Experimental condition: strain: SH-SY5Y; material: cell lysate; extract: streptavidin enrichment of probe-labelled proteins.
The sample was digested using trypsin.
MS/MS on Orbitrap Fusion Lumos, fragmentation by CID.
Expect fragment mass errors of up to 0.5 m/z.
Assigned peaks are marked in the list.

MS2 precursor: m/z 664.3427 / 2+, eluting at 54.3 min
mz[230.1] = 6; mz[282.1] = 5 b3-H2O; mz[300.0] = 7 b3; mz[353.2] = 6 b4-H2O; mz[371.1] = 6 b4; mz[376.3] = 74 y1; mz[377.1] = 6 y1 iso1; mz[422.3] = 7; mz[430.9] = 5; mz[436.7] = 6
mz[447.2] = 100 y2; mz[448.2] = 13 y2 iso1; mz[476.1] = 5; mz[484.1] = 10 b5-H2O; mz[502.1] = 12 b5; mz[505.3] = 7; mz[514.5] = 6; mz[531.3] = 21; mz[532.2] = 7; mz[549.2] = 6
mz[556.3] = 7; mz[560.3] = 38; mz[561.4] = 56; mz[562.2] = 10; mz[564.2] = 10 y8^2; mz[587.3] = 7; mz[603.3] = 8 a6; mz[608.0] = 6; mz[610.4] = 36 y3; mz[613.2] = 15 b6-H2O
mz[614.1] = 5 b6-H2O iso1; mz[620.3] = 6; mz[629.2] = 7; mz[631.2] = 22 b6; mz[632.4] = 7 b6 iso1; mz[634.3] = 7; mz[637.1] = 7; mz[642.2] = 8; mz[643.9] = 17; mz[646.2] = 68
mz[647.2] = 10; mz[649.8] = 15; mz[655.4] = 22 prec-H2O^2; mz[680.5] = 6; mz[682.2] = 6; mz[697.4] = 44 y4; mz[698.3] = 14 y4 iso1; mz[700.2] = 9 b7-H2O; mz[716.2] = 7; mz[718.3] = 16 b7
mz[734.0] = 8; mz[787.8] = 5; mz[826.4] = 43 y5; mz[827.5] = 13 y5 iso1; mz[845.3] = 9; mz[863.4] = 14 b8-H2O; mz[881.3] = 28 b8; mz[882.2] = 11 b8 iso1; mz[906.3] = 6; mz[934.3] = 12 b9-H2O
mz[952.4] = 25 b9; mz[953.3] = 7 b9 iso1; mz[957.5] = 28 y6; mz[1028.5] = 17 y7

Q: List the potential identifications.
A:
- EAVAMESYAK[TMT6plex], 99%

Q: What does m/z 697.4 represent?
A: The ion y4 gives the peak at m/z 697.4; it corresponds to the last 4 residues (SYAK), charge 1+.

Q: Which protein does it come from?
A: T-complex protein 1 subunit beta (CCT2, P78371), residues 432 to 441.

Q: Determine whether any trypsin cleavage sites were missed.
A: None present.

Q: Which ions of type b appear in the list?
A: b3, b4, b5, b6, b7, b8 and b9.